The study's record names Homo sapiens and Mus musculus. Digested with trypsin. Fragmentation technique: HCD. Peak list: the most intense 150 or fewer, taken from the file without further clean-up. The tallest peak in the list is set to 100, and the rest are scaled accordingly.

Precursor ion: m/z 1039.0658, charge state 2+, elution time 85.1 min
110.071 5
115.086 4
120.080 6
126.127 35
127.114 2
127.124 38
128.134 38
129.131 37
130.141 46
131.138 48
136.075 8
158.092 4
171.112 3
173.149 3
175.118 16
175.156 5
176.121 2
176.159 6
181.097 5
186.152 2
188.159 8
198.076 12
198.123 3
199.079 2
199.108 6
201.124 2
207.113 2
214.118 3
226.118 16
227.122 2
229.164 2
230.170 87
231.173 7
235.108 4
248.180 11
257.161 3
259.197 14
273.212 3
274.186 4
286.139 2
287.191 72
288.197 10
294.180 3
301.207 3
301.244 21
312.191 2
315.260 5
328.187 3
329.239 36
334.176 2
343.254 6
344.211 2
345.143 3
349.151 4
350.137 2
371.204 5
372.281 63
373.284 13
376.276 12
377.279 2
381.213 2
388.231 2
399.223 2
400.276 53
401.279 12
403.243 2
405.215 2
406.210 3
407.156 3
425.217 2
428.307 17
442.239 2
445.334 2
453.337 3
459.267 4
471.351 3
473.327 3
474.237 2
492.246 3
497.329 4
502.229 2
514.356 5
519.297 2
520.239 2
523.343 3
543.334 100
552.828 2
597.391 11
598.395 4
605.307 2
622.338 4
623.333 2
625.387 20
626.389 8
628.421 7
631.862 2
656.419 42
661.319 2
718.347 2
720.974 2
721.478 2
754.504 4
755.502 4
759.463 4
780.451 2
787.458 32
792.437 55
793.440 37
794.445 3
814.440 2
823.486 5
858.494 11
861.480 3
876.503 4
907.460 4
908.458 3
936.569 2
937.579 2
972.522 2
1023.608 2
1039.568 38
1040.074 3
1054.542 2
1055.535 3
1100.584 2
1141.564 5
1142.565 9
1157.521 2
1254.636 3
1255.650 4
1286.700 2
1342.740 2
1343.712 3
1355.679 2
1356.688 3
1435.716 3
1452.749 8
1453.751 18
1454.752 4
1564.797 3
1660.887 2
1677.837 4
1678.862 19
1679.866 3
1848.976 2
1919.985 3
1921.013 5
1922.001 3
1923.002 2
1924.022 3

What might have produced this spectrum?
1. [TMT6plex]-GLPQPTISFDGIYANVR [0.99]

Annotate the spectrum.
ion	m/z
tag ion	230.170
b1	287.191
a2	372.281
y7	792.437
b2	400.276
reporter	131.138
reporter	130.141
reporter	127.124
reporter	128.134
y7 13C	793.440
reporter	129.131
reporter	126.127
b4	625.387
y1	175.118
a1	259.197
a2 13C	373.284
b2 13C	401.279
a4	597.391
b1 13C	288.197
b4 13C	626.389
y13	1452.749
Y immonium	136.075
tag ion 13C	231.173
F immonium	120.080
y10	1141.564
y3-NH3	371.204
b6	823.486
b3	497.329
y8	907.460
int YAN	349.151
y4	459.267
y2	274.186
y15	1677.837
y1-NH3	158.092
a4 13C	598.395
y5	622.338
y7 13C2	794.445
int PTI-H2O	294.180
y2-NH3	257.161
y12 13C	1356.688
y8 13C	908.458
int SFDG	407.156
y13-NH3	1435.716
y11	1254.636
b8	1023.608
int PTI	312.191
int GIY	334.176
y3	388.231
int PTIS	399.223
int PTISFD	661.319
b7	936.569
b7 13C	937.579
y12	1355.679
int DGI	286.139
y5-NH3	605.307
y4-NH3	442.239
int GIYA	405.215
y1 13C	176.121
y9	1054.542
int SFD	350.137

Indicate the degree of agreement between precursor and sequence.
The m/z should be 1039.0676 in theory, so the error is -1.7 ppm.

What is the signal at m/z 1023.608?
m/z 1023.608 represents b8, namely the first 8 residues (GLPQPTIS), charge 1+.